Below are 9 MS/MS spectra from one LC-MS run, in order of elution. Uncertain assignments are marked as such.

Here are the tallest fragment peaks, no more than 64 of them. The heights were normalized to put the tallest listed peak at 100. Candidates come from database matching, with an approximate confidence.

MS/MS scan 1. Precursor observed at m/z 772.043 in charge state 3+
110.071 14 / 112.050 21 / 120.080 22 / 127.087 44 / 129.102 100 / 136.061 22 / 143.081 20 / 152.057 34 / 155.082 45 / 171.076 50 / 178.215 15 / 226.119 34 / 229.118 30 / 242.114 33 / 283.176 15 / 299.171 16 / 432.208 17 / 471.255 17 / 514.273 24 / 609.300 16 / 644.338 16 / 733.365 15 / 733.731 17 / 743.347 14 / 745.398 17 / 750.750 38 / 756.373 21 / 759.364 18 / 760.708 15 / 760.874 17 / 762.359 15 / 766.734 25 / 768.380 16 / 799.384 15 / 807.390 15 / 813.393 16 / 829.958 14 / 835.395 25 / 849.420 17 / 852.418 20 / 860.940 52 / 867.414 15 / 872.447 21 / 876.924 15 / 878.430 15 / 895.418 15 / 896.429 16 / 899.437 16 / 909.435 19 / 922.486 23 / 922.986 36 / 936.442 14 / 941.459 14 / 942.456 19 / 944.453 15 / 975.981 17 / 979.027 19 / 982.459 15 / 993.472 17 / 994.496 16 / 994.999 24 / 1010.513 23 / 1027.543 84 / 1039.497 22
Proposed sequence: unassigned

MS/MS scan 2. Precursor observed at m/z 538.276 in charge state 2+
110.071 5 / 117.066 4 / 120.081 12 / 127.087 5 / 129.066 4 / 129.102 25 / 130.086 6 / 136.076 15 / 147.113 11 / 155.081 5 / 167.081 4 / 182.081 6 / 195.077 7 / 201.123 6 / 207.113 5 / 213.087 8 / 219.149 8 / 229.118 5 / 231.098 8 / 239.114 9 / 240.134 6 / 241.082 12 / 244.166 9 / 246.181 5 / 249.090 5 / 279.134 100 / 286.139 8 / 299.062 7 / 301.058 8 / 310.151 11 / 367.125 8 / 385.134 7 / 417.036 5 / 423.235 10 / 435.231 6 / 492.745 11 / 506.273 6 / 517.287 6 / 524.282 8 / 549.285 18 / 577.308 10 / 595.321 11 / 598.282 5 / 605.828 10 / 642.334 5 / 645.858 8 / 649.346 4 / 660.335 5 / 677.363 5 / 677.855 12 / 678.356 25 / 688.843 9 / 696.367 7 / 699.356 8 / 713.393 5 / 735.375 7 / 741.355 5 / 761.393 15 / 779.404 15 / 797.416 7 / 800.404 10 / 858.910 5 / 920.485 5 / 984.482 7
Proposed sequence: THALTATTPY 0.99
Source protein: D-beta-hydroxybutyrate dehydrogenase, mitochondrial (BDH1, Q02338)
Peaks accounted for: {"110.071": "Imm-H", "136.076": "Imm-Y", "182.081": "y(1)", "239.114": "b(2)", "279.134": "y(2)", "310.151": "b(3)", "423.235": "b(4)", "506.273": "b(5)-H2O", "524.282": "b(5)", "577.308": "b(6)-H2O", "595.321": "b(6)", "678.356": "b(7)-H2O", "696.367": "b(7)", "779.404": "b(8)-H2O", "797.416": "b(8)"}

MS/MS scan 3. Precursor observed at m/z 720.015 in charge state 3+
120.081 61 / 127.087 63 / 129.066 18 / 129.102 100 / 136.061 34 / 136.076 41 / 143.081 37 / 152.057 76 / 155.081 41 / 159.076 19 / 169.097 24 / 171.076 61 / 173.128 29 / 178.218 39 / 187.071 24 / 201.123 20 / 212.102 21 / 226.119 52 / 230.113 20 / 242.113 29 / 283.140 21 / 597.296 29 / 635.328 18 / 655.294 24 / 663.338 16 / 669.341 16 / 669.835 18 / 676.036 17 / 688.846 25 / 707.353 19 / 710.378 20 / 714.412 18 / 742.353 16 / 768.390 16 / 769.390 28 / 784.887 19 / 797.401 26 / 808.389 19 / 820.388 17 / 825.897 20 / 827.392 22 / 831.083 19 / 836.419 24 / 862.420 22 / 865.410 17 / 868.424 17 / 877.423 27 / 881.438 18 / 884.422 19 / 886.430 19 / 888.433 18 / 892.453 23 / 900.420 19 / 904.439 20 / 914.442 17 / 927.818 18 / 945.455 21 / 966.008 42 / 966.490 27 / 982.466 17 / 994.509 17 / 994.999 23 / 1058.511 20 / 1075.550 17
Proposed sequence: unidentified

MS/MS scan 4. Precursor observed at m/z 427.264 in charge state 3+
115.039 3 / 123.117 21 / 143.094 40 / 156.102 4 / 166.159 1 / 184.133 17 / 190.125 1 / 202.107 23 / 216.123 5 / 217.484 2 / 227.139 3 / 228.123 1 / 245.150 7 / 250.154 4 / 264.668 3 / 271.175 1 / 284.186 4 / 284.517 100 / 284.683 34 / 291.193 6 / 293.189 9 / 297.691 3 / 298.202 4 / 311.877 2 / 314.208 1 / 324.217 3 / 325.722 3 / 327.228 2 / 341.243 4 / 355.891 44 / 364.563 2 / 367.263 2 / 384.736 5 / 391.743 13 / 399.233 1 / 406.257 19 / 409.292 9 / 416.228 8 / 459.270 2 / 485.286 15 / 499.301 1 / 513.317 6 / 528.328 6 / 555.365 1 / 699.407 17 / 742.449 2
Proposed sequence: none found

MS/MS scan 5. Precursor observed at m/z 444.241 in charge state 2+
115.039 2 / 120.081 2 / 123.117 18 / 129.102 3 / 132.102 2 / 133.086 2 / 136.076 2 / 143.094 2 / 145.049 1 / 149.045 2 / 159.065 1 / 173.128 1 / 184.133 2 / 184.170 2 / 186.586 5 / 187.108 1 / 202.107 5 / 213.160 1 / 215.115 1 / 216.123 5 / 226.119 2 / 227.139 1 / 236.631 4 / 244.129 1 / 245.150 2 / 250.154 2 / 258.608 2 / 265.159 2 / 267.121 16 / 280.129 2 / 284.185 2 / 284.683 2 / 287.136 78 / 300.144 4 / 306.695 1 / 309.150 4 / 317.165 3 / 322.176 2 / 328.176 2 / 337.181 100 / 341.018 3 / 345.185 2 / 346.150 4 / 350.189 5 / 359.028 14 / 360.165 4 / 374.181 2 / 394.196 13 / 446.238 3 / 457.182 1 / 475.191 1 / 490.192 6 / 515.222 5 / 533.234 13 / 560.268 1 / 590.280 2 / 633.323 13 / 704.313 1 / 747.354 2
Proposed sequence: not identified

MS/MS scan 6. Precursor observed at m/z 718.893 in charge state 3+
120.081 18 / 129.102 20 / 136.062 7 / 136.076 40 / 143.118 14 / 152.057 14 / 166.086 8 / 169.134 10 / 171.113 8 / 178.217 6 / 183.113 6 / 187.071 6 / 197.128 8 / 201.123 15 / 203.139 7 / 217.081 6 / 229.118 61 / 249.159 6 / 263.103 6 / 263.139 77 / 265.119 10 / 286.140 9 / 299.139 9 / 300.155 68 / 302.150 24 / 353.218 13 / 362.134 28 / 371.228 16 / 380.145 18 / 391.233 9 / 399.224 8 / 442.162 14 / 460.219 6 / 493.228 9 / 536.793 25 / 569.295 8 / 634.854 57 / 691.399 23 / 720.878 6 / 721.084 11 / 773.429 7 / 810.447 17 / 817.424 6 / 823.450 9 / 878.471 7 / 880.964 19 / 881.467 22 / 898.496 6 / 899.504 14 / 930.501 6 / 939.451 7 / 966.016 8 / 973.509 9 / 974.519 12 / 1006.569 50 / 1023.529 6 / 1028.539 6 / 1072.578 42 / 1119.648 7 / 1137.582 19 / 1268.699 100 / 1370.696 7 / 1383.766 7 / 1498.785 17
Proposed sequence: unknown

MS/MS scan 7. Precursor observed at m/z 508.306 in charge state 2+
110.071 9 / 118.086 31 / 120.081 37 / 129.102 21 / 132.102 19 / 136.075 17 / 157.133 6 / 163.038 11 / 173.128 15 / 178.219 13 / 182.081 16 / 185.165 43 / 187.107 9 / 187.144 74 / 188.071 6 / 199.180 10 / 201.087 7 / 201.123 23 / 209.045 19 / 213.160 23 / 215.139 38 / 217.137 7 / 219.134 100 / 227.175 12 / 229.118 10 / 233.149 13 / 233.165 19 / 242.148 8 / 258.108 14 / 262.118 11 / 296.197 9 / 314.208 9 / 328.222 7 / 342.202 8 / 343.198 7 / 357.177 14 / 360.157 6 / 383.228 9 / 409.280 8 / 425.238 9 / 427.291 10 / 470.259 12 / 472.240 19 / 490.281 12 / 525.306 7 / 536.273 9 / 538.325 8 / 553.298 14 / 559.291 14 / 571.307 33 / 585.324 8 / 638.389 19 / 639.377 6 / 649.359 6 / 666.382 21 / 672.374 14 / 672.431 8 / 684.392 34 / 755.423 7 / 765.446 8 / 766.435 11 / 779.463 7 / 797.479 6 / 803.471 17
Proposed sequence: TLQEVLLTV 0.75; alternatively TLVEQLLSL 0.20
Peaks accounted for (best match): {"118.086": "y(1)", "185.165": "internal VL-CO", "187.144": "a(2)", "199.180": "internal LL-CO", "201.123": "y(2)-H2O", "213.160": "internal VL", "215.139": "b(2)", "219.134": "y(2)", "227.175": "internal LL", "229.118": "internal EV", "242.148": "internal LQ", "258.108": "internal QE", "314.208": "y(3)-H2O", "328.222": "internal LLT", "342.202": "internal EVL", "343.198": "b(3)", "357.177": "internal QEV", "427.291": "y(4)-H2O", "470.259": "internal LQEV", "472.240": "b(4)", "553.298": "b(5)-H2O", "571.307": "b(5)", "666.382": "b(6)-H2O", "684.392": "b(6)", "779.463": "b(7)-H2O", "797.479": "b(7)"}

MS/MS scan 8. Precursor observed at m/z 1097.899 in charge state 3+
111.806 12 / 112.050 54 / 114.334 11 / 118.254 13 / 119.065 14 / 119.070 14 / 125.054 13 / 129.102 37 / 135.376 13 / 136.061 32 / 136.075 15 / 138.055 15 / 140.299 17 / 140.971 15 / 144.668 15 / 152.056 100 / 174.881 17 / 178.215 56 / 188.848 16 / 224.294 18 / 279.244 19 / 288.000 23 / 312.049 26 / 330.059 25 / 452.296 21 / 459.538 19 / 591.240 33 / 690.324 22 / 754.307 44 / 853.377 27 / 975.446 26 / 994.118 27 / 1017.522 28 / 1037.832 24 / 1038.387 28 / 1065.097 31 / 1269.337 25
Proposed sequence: no reliable match

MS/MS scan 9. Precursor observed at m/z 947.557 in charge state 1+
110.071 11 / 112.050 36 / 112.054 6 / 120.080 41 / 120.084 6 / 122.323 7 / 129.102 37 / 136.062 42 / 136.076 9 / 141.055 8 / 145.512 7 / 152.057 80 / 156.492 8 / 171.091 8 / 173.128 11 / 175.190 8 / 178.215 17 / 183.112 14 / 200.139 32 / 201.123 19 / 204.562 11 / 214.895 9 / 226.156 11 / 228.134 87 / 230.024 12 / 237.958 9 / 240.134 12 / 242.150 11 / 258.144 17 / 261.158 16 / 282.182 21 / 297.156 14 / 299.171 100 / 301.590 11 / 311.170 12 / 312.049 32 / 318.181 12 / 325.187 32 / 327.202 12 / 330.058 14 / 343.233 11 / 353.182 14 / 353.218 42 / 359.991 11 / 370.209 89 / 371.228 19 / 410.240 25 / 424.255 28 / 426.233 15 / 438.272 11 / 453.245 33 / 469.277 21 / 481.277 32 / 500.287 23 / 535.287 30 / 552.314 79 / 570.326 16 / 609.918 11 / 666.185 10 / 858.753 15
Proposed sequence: NLAAVTVFL 0.90
Source protein: Suppressor of tumorigenicity 7 protein-like (ST7L, Q8TDW4)
Peaks accounted for: {"120.080": "Imm-F", "200.139": "a(2)", "228.134": "b(2)", "242.150": "internal AAV", "261.158": "y(2)-H2O", "299.171": "b(3)", "353.182": "b(4)-NH3", "370.209": "b(4)", "371.228": "internal AVTV", "469.277": "b(5)", "552.314": "b(6)-H2O", "570.326": "b(6)"}

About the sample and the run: Species sampled: Homo sapiens. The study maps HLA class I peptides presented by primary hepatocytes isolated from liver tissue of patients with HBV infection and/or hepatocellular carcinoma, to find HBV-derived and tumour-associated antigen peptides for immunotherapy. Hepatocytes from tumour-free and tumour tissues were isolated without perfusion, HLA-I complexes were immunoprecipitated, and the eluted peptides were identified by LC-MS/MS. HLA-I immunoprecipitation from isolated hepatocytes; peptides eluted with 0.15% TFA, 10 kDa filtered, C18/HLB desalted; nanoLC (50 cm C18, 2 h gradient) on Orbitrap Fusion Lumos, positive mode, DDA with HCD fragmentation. The sample: extract: HLA-I bound peptides (immunoprecipitation). Keep in mind that nobody digested this sample with a protease before measuring it. How were the spectra acquired? On Orbitrap Fusion Lumos, using HCD.